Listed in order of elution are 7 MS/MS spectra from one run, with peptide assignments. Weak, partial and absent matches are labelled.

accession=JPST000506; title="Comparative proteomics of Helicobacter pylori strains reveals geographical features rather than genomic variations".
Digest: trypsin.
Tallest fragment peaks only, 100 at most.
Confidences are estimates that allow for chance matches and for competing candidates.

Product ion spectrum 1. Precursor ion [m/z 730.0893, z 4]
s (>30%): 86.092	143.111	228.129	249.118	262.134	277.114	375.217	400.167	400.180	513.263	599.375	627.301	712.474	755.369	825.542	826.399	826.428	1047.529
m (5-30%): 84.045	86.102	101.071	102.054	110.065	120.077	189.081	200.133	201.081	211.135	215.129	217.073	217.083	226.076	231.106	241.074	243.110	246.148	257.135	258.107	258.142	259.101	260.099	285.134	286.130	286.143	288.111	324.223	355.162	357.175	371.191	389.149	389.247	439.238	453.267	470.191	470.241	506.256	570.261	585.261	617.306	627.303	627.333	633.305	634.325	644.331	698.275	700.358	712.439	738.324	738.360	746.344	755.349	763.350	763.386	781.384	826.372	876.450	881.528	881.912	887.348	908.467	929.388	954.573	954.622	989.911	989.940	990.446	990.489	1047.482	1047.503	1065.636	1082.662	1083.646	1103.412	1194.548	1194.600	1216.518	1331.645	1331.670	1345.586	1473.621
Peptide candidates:
  [+57.0215]-IDNLNQALSEAEAC[+57.0215]HFGNLEQMIDK 70%
  other 30%
Labelled peaks:
y(2)	262.13
y(3)	375.22
y(4)	506.26
y(5)	634.33
y(6)	763.35
y(7)	876.45
y(8)	990.49
y(9)	1047.50
y(10)	1194.60
y(11)	1331.65
y(12)^2+	746.34
y(15)^2+	881.91
y(17)^2+	989.94
b(2)	286.14
b(3)	400.18
b(4)	513.26
b(5)	627.30
b(6)	755.37
b(7)	826.40
y(5)-NH3	617.31
y(12)-H2O	1473.62
y(21)-NH3^2+	1194.55
b(6)-NH3	738.32
a(2)	258.14
internal NLE	357.18
internal LEQ	371.19
internal EQM	389.15
internal NLNQ	470.24
imm E-H2O	84.05
imm Q	101.07
imm E	102.05
y(17)^2+ isotope	990.45

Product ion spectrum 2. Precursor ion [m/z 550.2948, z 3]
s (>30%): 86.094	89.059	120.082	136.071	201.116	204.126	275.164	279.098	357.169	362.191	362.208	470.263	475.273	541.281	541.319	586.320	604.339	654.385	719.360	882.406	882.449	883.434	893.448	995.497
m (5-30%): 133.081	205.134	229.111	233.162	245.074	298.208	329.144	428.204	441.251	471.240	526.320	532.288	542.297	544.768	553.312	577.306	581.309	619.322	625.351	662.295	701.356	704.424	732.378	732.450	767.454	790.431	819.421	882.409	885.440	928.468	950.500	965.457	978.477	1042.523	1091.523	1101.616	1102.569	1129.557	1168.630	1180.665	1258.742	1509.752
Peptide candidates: unassigned

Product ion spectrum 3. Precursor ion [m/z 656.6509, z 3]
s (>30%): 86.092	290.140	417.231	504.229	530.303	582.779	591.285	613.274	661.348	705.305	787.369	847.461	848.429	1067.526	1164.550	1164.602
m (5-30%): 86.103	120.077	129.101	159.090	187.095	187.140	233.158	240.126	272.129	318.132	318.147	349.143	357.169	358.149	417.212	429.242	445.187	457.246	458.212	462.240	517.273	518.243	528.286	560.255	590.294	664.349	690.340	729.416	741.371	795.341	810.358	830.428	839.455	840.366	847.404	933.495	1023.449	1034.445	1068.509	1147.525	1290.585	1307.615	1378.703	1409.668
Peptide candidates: unassigned

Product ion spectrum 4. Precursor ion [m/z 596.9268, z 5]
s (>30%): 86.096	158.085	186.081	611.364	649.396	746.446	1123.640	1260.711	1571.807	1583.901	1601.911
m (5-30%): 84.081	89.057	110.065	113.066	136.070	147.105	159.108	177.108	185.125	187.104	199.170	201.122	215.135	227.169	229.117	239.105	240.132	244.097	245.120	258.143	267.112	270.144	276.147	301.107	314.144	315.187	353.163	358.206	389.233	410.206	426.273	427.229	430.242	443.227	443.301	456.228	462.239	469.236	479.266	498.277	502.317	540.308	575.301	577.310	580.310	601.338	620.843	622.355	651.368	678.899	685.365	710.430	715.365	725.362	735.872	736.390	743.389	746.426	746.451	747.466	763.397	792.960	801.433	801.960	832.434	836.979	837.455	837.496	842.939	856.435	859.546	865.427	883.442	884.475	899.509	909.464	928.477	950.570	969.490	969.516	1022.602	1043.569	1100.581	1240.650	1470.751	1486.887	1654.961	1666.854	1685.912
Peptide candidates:
  IALQNAVSVSSLLLTTEATVHEIKE[+57.0215]EK 40%
  IALQNAVSVSSLLLTTEATVHEIK[+57.0215]EEK 15%
  IALQNAVSVSSLLLTTEATVHE[+57.0215]IKEEK 10%
  other 35%
Too few site-determining ions to place the modification firmly.
Labelled peaks for the leading candidate:
y(2)	276.15
y(6)	832.43
y(7)	969.49
y(10)	1240.65
y(10)^2+	620.84
y(11)^2+	685.37
y(12)	1470.75
y(12)^2+	735.87
y(13)	1571.81
y(14)^2+	842.94
y(15)^2+	899.51
b(2)	185.13
b(4)	426.27
b(5)	540.31
b(6)	611.36
b(7)	710.43
y(2)-H2O	258.14
y(14)-H2O	1666.85
internal QNA	314.14
internal ALQN	427.23
internal VHEI	479.27
imm K-NH3	84.08
imm L/I	86.10

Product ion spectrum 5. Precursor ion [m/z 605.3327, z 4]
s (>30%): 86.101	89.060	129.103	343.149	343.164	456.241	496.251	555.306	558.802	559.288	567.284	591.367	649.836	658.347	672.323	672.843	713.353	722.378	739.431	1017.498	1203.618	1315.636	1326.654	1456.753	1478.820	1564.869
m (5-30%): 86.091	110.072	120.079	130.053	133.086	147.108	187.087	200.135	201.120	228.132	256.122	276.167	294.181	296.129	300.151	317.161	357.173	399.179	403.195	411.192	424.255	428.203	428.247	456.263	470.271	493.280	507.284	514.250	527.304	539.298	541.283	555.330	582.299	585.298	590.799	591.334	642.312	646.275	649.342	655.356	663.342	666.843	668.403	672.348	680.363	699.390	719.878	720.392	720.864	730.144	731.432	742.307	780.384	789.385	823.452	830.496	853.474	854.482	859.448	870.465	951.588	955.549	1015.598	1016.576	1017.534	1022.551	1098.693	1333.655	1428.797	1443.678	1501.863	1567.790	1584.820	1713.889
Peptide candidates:
  [+57.0215]-VADLVLWSPAFFGVKPNM[+15.9949]IIK 70%
  other 30%
Labelled peaks:
y(1)	147.11
y(6)	731.43
y(9)	1015.60
y(11)^2+	655.36
y(13)^2+	739.43
y(13)^3+	493.28
y(14)	1564.87
b(2)	228.13
b(3)	343.16
b(4)	456.24
b(5)	555.31
b(6)	668.40
b(7)	854.48
y(9)-CH4SO	951.59
a(1)	129.10
a(2)	200.14
a(4)	428.25
imm F	120.08

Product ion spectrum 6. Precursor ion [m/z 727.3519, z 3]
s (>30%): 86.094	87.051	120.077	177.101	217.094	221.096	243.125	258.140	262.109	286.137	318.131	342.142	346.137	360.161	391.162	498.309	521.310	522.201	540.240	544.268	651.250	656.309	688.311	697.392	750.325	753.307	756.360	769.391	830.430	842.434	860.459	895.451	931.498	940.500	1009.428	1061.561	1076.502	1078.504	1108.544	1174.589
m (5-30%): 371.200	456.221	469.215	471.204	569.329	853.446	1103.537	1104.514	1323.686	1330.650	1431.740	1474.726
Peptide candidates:
  [+57.0215]-FGEMEVWALEAYGAAHTLK 75%
  other 25%
Labelled peaks:
y(4)	498.31
y(5)	569.33
y(7)	697.39
y(8)	860.46
y(9)	931.50
y(16)^2+	895.45
b(2)	262.11
b(3)	391.16
b(4)	522.20
b(5)	651.25
b(6)	750.33
y(8)-H2O	842.43
a(1)	177.10
internal MEV-H2O	342.14
internal MEV	360.16
imm L/I	86.09

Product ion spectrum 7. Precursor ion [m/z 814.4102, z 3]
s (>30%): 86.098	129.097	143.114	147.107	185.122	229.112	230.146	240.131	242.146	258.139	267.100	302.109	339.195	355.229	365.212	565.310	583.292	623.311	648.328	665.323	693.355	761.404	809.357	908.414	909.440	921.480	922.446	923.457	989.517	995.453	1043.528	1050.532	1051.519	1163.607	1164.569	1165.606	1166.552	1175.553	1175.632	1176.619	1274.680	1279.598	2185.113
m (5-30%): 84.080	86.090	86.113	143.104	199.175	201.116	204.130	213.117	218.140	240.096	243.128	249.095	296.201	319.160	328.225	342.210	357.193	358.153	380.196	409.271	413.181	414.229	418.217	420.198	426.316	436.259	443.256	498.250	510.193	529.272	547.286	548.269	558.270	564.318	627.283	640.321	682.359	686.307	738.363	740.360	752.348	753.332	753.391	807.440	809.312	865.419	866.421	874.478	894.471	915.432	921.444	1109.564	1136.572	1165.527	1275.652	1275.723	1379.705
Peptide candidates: no peptide assigned